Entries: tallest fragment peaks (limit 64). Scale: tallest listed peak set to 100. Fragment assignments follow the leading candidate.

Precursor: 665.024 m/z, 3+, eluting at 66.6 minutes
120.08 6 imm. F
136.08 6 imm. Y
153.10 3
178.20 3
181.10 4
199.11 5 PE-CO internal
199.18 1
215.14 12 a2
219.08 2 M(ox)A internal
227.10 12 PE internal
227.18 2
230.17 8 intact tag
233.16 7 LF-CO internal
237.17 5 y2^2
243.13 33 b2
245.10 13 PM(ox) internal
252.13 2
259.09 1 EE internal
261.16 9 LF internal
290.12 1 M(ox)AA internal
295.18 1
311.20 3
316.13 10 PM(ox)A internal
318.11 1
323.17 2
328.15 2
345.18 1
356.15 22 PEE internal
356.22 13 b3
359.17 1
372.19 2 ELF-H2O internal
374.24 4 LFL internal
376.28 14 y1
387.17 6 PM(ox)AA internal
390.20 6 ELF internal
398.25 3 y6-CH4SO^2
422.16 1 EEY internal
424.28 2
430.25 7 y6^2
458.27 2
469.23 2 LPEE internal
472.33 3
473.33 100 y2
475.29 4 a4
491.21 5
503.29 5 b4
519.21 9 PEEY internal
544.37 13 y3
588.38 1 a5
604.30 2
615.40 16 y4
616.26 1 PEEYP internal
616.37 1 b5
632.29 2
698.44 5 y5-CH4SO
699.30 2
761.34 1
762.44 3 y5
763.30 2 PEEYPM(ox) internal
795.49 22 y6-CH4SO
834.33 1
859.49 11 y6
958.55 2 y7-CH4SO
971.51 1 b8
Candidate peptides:
1) LELFLPEEYPM(ox)AAPK(tmt) | 99%
Modified residues: oxidation on M11 and a TMT 6/10/11-plex tag on K15; Theoretical neutral mass: 1992.0481 Da; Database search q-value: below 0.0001; Protein match: Ubiquitin-conjugating enzyme E2 N (Ube2n, P61089); Residues: 54-68; Neutral mass: 1992.050 Da; Order not shown by the fragments: L1-E2, P6-E8

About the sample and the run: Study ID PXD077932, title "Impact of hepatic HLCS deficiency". Sampled organism(s): Mus musculus. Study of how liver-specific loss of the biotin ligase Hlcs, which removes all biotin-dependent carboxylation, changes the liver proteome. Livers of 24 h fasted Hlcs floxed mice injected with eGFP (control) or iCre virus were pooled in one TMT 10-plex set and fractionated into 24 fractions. Sample details: run type: fraction series; material: liver; genotype: Hlcs floxed; time: 24 h fasted; tmt mix: eGFP-injected control and iCre-injected Hlcs liver knockout; fraction: 14. Protease: trypsin. Note that the data were acquired on Orbitrap Fusion Lumos with HCD fragmentation.